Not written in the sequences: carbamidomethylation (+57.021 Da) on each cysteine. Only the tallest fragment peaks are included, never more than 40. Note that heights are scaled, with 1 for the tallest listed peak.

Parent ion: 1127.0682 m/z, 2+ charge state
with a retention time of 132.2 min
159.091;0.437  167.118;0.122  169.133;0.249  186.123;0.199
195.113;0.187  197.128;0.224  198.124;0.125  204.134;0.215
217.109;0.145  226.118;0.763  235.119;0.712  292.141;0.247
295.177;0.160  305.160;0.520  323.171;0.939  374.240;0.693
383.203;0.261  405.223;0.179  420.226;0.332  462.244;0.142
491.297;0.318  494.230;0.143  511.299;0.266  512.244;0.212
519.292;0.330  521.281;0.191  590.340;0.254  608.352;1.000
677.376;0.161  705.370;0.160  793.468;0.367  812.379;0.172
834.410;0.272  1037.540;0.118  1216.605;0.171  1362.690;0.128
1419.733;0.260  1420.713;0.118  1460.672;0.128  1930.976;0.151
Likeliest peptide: PPQPVWEGPLDEDGKPHGLGK - 0.99
Modified residues: none
Elemental formula: C102H153N27O31
Monoisotopic mass: 2252.1226 Da
Error: -0.3 ppm
Share of listed intensity explained: 87%
Cleavages seen: 13 of 20
Protein: Radial spoke protein 10 (RSP10, Q27YU4)
Protein positions: 7-27
Taxon: Chlamydomonas reinhardtii
Specificity: one end was not made by the enzyme
Fragment matches:
  608.352 y6
  323.171 b3
  226.118 internal PQ
  235.119 internal PH
  374.240 y4
  305.160 b3-H2O
  159.091 W immonium
  793.468 y8
  420.226 b4
  519.292 b5
  491.297 a5
  834.410 b7
  511.299 y5
  1419.733 y14
  169.133 internal PV-CO
  292.141 internal PHG
  197.128 internal PV
  204.134 y2
  186.123 y2-H2O
  195.113 b2
  405.223 internal PHGL
  1216.605 b11
  677.376 a6
  295.177 a3
  705.370 b6
  1930.976 y18
  462.244 internal PHGLG
  1460.672 b13
  1362.690 y13
  198.124 internal PQ-CO
  167.118 a2
  1037.540 y10

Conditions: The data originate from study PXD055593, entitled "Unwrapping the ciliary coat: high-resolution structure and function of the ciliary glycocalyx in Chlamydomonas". The sample analysed here came from Chlamydomonas reinhardtii. Sample conditions: strain: M32; genotype: wild type; material: isolated cilia. Peptides were generated by digestion with trypsin. Spectra from Q Exactive HF, fragmentation method HCD.